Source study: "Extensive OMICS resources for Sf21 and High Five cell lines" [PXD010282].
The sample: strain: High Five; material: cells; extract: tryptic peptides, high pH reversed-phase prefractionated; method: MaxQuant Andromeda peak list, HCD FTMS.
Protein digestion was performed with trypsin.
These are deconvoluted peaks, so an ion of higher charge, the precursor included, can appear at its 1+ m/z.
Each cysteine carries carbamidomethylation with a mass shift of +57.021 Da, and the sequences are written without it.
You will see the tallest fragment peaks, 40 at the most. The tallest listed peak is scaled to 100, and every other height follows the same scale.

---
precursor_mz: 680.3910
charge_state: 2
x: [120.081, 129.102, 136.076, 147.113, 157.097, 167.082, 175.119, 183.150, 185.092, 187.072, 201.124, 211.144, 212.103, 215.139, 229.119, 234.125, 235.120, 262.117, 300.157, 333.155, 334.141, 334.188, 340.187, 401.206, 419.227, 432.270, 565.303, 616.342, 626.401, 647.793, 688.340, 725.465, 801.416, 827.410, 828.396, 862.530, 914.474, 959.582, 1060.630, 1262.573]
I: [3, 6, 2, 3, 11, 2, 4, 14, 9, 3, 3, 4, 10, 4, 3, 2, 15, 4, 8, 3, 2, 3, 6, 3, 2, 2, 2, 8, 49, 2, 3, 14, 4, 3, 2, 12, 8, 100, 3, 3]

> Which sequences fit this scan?
ADLTPHVPQLIR (99%)

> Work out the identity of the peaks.
y1 = 175.12 | y5 = 626.40 | y6 = 725.47 | y7 = 862.53 | y8 = 959.58 | y9 = 1060.63 | b2 = 187.07 | b3 = 300.16 | b4 = 401.21 | DL-CO internal = 201.12 | LT internal = 215.14 | DL internal = 229.12 | PH internal = 235.12 | PHV internal = 334.19

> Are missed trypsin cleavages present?
There are none.

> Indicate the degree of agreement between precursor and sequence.
Against the calculated m/z of 680.3908, the error is +0.3 ppm.

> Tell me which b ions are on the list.
b2, b3 and b4.